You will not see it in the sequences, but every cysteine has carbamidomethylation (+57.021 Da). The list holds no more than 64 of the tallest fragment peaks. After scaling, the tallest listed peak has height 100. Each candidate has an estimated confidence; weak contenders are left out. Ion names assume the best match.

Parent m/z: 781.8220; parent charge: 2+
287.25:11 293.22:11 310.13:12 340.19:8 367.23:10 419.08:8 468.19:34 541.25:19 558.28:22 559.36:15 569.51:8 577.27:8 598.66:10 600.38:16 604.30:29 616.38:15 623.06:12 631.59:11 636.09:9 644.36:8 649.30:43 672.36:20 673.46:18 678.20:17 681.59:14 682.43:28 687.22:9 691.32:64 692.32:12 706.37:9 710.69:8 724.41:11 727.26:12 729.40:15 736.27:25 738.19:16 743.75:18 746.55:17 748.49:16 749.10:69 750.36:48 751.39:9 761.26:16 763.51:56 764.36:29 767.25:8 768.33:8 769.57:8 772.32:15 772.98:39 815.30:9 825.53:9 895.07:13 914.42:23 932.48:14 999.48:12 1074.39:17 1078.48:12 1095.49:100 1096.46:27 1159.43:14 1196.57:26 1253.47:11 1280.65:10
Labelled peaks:
| m/z | ion |
|---|---|
| 310.13 | y2 |
| 367.23 | y3 |
| 468.19 | y4 |
| 649.30 | b5 |
| 691.32 | b12(2+) |
| 750.36 | a6 |
| 761.26 | b6-17 |
| 768.33 | y7-17 |
| 772.98 | p-18(2+) |
| 914.42 | y8 or b8-18 |
| 932.48 | b8 |
| 1074.39 | y9 |
| 1078.48 | b9-17 |
| 1095.49 | b9 |
| 1096.46 | b9+i |
| 1196.57 | b10 |
| 1253.47 | b11 |
Potential peptides:
#1 RCTACEPGYTGQY, 0.99
Modifications: only the fixed ones | Formula: C64H95N19O23S2 | Calculated monoisotopic mass: 1561.6290 Da | Precursor error: +0.3 ppm | Bonds covered: 7 of 12 | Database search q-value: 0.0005 | From protein: Basement membrane-specific heparan sulfate proteoglycan core protein (HSPG2, P98160) | Location: 1637-1649 | Protein's organism: Homo sapiens | Order not shown by the fragments: R1-A4, E6-G8

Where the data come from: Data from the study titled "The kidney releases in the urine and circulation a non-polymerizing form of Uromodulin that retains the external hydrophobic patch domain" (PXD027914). Species of origin: Homo sapiens. Conditions of this sample: method: Orbitrap Fusion Lumos, chymotrypsin digest, CID. Protein digestion was performed with chymotrypsin. The data were collected using CID fragmentation. Fragments were measured at unit resolution, so match them within 0.5 m/z.